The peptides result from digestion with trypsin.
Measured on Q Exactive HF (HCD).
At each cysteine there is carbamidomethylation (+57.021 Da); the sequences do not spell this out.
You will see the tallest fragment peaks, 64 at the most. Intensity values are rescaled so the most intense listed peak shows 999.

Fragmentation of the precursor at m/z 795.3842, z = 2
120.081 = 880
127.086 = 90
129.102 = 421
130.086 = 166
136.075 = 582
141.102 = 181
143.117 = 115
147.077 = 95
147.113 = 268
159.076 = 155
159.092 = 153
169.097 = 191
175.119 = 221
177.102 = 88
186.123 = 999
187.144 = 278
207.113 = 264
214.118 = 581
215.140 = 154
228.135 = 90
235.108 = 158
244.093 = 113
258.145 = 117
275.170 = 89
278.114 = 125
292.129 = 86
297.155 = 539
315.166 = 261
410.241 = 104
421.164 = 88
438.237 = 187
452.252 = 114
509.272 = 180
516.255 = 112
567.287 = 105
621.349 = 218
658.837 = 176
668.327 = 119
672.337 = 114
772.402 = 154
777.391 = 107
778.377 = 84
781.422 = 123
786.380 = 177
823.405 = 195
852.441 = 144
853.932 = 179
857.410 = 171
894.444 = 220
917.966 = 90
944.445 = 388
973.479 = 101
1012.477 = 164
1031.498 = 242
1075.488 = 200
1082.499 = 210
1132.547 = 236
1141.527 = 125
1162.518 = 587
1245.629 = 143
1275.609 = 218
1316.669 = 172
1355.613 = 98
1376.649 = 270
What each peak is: a2 (186.123), y10 (1162.518), immonium Y (136.075), b2 (214.118), b3-H2O (297.155), y1-H2O (129.102), y8 (944.445), internal-TL-CO (187.144), y12 (1376.649), y1 (147.113), internal-YA-CO (207.113), b3 (315.166), y11 (1275.609), y9 (1075.488), y3 (438.237), y4 (509.272), y6 (786.380), y7 (857.410), y1-NH3 (130.086), internal-YA (235.108), internal-SA (159.076), internal-TL (215.140), internal-NY (278.114), y2-NH3 (258.145), y5 (672.337), b4-H2O (410.241), y2 (275.170), internal-YQ (292.129)
Peptide candidates: {"NVTLSMSANYAYQK": "almost certain"}
Modified residues: none
Elemental formula: C69H108N18O23S
Theoretical neutral mass: 1588.7555 Da
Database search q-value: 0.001
Observed mass: 1588.754 Da